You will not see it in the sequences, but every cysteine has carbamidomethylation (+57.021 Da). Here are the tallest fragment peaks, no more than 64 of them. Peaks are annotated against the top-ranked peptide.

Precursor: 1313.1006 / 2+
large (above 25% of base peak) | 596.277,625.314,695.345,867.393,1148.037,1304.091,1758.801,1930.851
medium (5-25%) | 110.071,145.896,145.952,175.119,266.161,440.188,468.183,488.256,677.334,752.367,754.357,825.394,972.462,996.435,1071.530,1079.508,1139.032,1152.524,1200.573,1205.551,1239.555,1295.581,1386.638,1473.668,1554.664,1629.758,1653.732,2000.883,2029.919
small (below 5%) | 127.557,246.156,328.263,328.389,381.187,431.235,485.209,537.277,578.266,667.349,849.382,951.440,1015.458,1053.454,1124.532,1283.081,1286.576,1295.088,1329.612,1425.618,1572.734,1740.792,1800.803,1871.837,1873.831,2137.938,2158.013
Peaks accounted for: 175.12 y1 | 246.16 y2 | 431.24 y4 | 488.26 y5 | 625.31 y6 | 754.36 y7 | 825.39 y8 | 972.46 y9 | 1071.53 y10 | 1200.57 y11 | 1329.61 y12 | 1386.64 y13 | 1473.67 y14 | 1572.73 y15 | 1629.76 y16 | 1758.80 y17 | 1873.83 y18 | 1930.85 y19 | 2029.92 y20 | 1015.46 y20²⁺ | 2158.01 y21 | 1079.51 y21²⁺ | 1148.04 y22²⁺ | 1205.55 y23²⁺ | 468.18 b4 | 596.28 b5 | 695.35 b6 | 752.37 b7 | 867.39 b8 | 996.44 b9 | 1053.45 b10 | 1152.52 b11 | 1239.56 b12 | 1425.62 b14 | 1554.66 b15 | 1653.73 b16 | 1800.80 b17 | 1871.84 b18 | 2000.88 b19 | 2137.94 b20 | 1740.79 y17-H2O | 1139.03 y22-H2O²⁺ | 578.27 b5-H2O | 677.33 b6-H2O | 849.38 b8-H2O | 440.19 a4 | 667.35 a6 | 1124.53 a11 | 1304.09 precursor-H2O²⁺ | 266.16 int(HK) | 381.19 int(DHK) | 110.07 immonium H
Best hit: SQDHKVGDEGVSGEEVFAEHGGQAR [secure, 99%]
PTMs: none | Bonds covered: 22 of 24 | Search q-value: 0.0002 | Source protein: Sarcoplasmic reticulum histidine-rich calcium-binding protein (HRC, P23327) | Protein's organism: Homo sapiens | Precursor neutral mass: 2624.187 Da | Residues whose order the peaks leave open: S1-Q2, G22-Q23

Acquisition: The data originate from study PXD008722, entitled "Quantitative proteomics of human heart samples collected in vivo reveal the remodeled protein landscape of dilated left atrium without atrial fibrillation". The sample was taken from Homo sapiens. Sample conditions: material: right atrium biopsy; clinical group: mitral valve regurgitation; fraction: 11. Digestion was done with trypsin. Fragment spectra were generated by HCD and measured on Q Exactive.